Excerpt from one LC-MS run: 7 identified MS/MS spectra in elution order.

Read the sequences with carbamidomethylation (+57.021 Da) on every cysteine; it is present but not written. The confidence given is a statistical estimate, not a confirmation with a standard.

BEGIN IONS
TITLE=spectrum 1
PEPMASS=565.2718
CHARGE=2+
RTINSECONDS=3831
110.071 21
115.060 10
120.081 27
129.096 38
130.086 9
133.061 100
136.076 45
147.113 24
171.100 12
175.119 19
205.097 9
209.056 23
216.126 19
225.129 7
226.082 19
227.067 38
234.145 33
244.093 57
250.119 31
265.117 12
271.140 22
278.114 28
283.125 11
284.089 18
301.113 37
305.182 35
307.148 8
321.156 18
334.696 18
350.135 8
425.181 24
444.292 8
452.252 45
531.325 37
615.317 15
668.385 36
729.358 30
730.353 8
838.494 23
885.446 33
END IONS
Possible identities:
* DQGVNYFASK selected as M+1: 0.99
Fragment matches: 120.081 imm F, 130.086 y1-NH3, 136.076 imm Y, 147.113 y1, 226.082 b2-H2O, 227.067 b2-NH3, 234.145 y2, 244.093 b2, 250.119 int. NY-CO, 271.140 int. GVN, 278.114 int. NY, 284.089 b3-NH3, 301.113 b3, 305.182 y3, 425.181 int. NYF, 452.252 y4, 615.317 y5, 729.358 y6, 885.446 y8

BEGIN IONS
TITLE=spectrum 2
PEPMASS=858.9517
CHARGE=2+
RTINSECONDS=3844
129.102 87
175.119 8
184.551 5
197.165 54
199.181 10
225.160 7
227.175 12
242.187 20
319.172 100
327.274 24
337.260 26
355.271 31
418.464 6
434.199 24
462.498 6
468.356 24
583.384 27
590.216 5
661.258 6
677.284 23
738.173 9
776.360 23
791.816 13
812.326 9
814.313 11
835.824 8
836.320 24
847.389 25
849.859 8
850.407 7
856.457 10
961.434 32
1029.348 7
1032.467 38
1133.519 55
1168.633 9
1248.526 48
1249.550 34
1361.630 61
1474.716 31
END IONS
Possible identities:
* KLILDTANAVNEDGSR selected as M+1: 0.99
Fragment matches: 175.119 y1, 199.181 int. LI-CO, 225.160 b2-NH3, 227.175 int. LI, 242.187 b2, 319.172 y3, 327.274 a3, 337.260 b3-H2O, 355.271 b3, 434.199 y4, 468.356 b4, 583.384 b5, 677.284 y6, 776.360 y7, 847.389 y8, 961.434 y9, 1032.467 y10, 1133.519 y11, 1361.630 y13, 1474.716 y14

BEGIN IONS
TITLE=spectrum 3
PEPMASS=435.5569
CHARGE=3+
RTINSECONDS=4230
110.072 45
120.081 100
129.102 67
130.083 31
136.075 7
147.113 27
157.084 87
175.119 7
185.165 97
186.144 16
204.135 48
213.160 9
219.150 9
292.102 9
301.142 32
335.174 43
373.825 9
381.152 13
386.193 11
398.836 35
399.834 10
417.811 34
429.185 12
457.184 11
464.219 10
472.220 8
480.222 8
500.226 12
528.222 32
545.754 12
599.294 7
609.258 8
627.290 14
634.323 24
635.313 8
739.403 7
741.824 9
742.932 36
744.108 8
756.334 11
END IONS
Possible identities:
* LVFGDHAVEMGK selected as M+2: 0.99
Fragment matches: 110.072 imm H, 120.081 imm F, 129.102 y1-H2O, 147.113 y1, 185.165 a2, 204.135 y2, 213.160 b2, 335.174 y3, 381.152 int. GDHA, 386.193 y7²⁺, 457.184 int. FGDH, 464.219 y4, 472.220 y9²⁺, 545.754 y10²⁺, 634.323 y6

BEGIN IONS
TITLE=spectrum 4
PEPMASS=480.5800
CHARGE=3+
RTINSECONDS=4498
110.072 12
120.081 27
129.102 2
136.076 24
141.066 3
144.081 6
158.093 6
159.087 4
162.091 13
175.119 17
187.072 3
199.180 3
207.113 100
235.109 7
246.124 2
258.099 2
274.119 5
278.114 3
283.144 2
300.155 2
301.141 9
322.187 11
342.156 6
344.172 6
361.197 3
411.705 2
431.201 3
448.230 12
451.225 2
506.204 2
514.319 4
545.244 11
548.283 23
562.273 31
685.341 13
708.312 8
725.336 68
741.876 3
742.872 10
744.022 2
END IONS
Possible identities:
* ADLIFGHHPEFR selected as M+1: 0.99
Fragment matches: 110.072 imm H, 120.081 imm F, 158.093 y1-NH3, 175.119 y1, 187.072 b2, 300.155 b3, 322.187 y2, 342.156 int. FGH, 411.705 y6²⁺, 548.283 y4, 685.341 y5

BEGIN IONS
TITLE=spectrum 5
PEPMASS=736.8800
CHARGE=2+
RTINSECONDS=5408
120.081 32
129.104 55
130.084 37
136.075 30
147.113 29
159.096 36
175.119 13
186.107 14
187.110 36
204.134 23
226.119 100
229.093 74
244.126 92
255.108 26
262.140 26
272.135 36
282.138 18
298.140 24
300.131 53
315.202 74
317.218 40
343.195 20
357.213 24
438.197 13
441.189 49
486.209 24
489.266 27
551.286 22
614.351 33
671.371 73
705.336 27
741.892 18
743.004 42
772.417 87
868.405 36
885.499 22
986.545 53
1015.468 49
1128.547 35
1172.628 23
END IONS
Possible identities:
* VSGVIFYSENIDK selected as M+2: 0.99
Fragment matches: 120.081 imm F, 129.104 y1-H2O, 130.084 y1-NH3, 136.075 imm Y, 147.113 y1, 187.110 b2, 226.119 b3-H2O, 244.126 b3, 262.140 y2, 315.202 a4, 343.195 b4, 357.213 y3-H2O, 489.266 y4, 705.336 y6, 868.405 y7, 1015.468 y8, 1128.547 y9

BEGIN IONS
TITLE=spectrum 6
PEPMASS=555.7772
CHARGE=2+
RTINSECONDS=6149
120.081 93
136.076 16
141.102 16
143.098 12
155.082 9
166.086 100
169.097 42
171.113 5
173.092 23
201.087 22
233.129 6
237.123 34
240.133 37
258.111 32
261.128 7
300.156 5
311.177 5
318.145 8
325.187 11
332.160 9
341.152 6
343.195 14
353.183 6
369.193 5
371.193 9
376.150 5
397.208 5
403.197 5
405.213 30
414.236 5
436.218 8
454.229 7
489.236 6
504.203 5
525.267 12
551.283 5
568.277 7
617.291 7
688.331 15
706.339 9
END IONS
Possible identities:
* AEGLATYPAAF: 0.99
Fragment matches: 120.081 imm F, 136.076 imm Y, 141.102 int. PA-CO, 166.086 y1, 169.097 int. PA, 171.113 int. GL, 173.092 a2, 201.087 b2, 237.123 y2, 240.133 int. PAA, 258.111 b3, 300.156 int. EGL, 332.160 int. YPA, 343.195 a4, 353.183 b4-H2O, 371.193 b4, 403.197 int. YPAA, 405.213 y4, 525.267 b6-H2O, 568.277 y5, 688.331 b7-H2O, 706.339 b7

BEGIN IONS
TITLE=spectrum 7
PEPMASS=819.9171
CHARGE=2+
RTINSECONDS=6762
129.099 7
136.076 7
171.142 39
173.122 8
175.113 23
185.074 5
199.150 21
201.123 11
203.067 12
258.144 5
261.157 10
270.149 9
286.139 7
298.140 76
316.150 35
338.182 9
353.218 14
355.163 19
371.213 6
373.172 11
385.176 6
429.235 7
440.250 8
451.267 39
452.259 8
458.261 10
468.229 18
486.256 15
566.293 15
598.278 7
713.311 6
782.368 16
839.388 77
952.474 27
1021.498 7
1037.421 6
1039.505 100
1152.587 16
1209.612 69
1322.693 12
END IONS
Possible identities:
* DSIIGISIGSEDLYR selected as M+1: 0.90
Fragment matches: 136.076 imm Y, 201.123 int. SI, 203.067 b2, 258.144 int. GIS, 298.140 b3-H2O, 316.150 b3, 338.182 y2, 429.235 b4, 451.267 y3, 458.261 a5, 468.229 y8-NH3²⁺, 486.256 b5, 566.293 y4, 782.368 y6, 839.388 y7, 952.474 y8, 1021.498 y9-H2O, 1039.505 y9, 1152.587 y10, 1209.612 y11, 1322.693 y12

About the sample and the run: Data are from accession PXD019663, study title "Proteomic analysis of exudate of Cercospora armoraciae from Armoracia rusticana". This one is from Cercospora armoraciae. Experimental condition: material: hyphal exudate droplets; medium: potato dextrose agar; time: 20 days growth. enzyme=trypsin. Instrument: Orbitrap Fusion Lumos.